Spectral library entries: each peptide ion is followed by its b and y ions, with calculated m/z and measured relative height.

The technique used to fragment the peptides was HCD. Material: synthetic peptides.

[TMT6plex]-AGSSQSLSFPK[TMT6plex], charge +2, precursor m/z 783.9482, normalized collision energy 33
301.207 : 15.0 <b1>; 358.229 : 6.0 <b2>; 376.276 : 11.0 <y1>; 445.261 : 9.0 <b3>; 473.328 : 100.0 <y2>; 532.293 : 8.0 <b4>
620.397 : 17.0 <y3>; 660.351 : 15.0 <b5>; 707.429 : 22.0 <y4>; 747.383 : 17.0 <b6>; 820.513 : 7.0 <y5>; 860.468 : 17.0 <b7>
907.545 : 9.0 <y6>; 947.500 : 26.0 <b8>; 1035.604 : 3.0 <y7>; 1094.568 : 24.0 <b9>; 1122.636 : 4.0 <y8>; 1209.668 : 4.0 <y9>
1266.689 : 6.0 <y10>

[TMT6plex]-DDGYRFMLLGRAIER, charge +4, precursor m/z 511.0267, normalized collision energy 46
175.119 : 100.0 <y1>; 304.162 : 17.0 <y2>; 322.696 : 4.0 <y5 2+>; 345.197 : 40.0 <b1>; 351.206 : 7.0 <y6 2+>; 407.748 : 12.0 <y7 2+>
417.246 : 18.0 <y3>; 418.709 : 54.0 <b5 2+>; 454.599 : 1.0 <y11 3+>; 460.224 : 77.0 <b2>; 464.290 : 19.0 <y8 2+>; 488.283 : 41.0 <y4>
492.243 : 25.0 <b6 2+>; 517.246 : 57.0 <b3>; 518.608 : 12.0 <b11 3+>; 527.961 : 28.0 <y13 3+>; 529.811 : 26.0 <y9 2+>; 542.287 : 2.0 <b12 3+>
557.763 : 30.0 <b7 2+>; 566.303 : 8.0 <y14 3+>; 603.345 : 30.0 <y10 2+>; 614.305 : 15.0 <b8 2+>; 622.996 : 2.0 <b14 3+>; 670.847 : 3.0 <b9 2+>
680.309 : 12.0 <b4>; 699.358 : 6.0 <b10 2+>; 701.405 : 2.0 <y6>; 814.489 : 1.0 <y7>

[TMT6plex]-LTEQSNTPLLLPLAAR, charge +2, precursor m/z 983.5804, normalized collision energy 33
175.119 : 43.0 <y1>; 246.156 : 9.0 <y2>; 317.193 : 12.0 <y3>; 343.254 : 70.0 <b1>; 430.277 : 3.0 <y4>; 444.302 : 29.0 <b2>
527.330 : 100.0 <y5>; 573.345 : 48.0 <b3>; 640.414 : 28.0 <y6>; 701.403 : 33.0 <b4>; 753.498 : 12.0 <y7>; 788.435 : 17.0 <b5>
866.582 : 3.0 <y8>; 902.478 : 26.0 <b6>; 963.635 : 56.0 <y9>; 1003.526 : 50.0 <b7>; 1064.683 : 15.0 <y10>; 1100.578 : 2.0 <b8>
1178.726 : 13.0 <y11>; 1213.663 : 15.0 <b9>; 1265.758 : 19.0 <y12>; 1326.747 : 18.0 <b10>; 1393.816 : 13.0 <y13>; 1439.831 : 18.0 <b11>
1522.859 : 8.0 <y14>; 1623.906 : 14.0 <y15>

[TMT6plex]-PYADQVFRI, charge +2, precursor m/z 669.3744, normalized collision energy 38
132.102 : 2.0 <y1>; 288.203 : 6.0 <y2>; 327.223 : 3.0 <b1>; 435.271 : 7.0 <y3>; 490.286 : 24.0 <b2>; 534.340 : 7.0 <y4>
561.323 : 20.0 <b3>; 603.827 : 17.0 <b8 2+>; 662.398 : 83.0 <y5>; 676.350 : 100.0 <b4>; 777.425 : 9.0 <y6>; 804.409 : 60.0 <b5>
848.462 : 11.0 <y7>; 903.477 : 30.0 <b6>; 1011.526 : 8.0 <y8>; 1050.546 : 14.0 <b7>

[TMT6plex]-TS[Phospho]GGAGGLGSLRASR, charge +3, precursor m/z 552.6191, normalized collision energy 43
175.119 : 100.0 <y1>; 245.148 : 3.0 <y4 2+>; 262.151 : 14.0 <y2>; 301.690 : 7.0 <y5 2+>; 331.218 : 20.0 <b1>; 333.188 : 37.0 <y3>
345.206 : 7.0 <y6 2+>; 373.717 : 8.0 <y7 2+>; 430.259 : 6.0 <y8 2+>; 458.770 : 10.0 <y9 2+>; 487.281 : 17.0 <y10 2+>; 489.289 : 3.0 <y4>
498.216 : 2.0 <b2>; 522.799 : 10.0 <y11 2+>; 551.310 : 10.0 <y12 2+>; 555.238 : 2.0 <b3>; 579.821 : 36.0 <y13 2+>; 612.259 : 24.0 <b4>
740.318 : 3.0 <b6>; 746.427 : 7.0 <y7>; 797.339 : 11.0 <b7>; 859.511 : 2.0 <y8>; 973.554 : 4.0 <y10>

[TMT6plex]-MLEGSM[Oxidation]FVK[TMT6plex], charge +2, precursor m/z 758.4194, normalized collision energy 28
361.211 : 88.0 <b1>; 376.276 : 100.0 <y1>; 474.295 : 54.0 <b2>; 578.318 : 4.0 <y8 2+>; 603.337 : 67.0 <b3>; 622.413 : 18.0 <y3>
660.359 : 13.0 <b4>; 747.391 : 14.0 <b5>; 769.448 : 5.0 <y4>; 856.480 : 3.0 <y5>; 894.426 : 5.0 <b6>; 913.501 : 17.0 <y6>
1041.495 : 6.0 <b7>; 1042.544 : 11.0 <y7>; 1140.563 : 9.0 <b8>; 1155.628 : 8.0 <y8>

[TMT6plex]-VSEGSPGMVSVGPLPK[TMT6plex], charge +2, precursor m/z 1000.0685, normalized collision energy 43
329.239 : 25.0 <b1>; 376.276 : 14.0 <y1>; 416.271 : 13.0 <b2>; 473.328 : 100.0 <y2>; 545.313 : 16.0 <b3>; 586.413 : 2.0 <y3>
602.335 : 16.0 <b4>; 683.465 : 5.0 <y4>; 689.367 : 23.0 <b5>; 740.487 : 10.0 <y5>; 839.555 : 2.0 <y6>; 843.441 : 14.0 <b7>
926.587 : 3.0 <y7>; 974.481 : 11.0 <b8>; 1073.550 : 5.0 <b9>; 1160.582 : 5.0 <b10>; 1259.650 : 1.0 <b11>; 1316.672 : 2.0 <b12>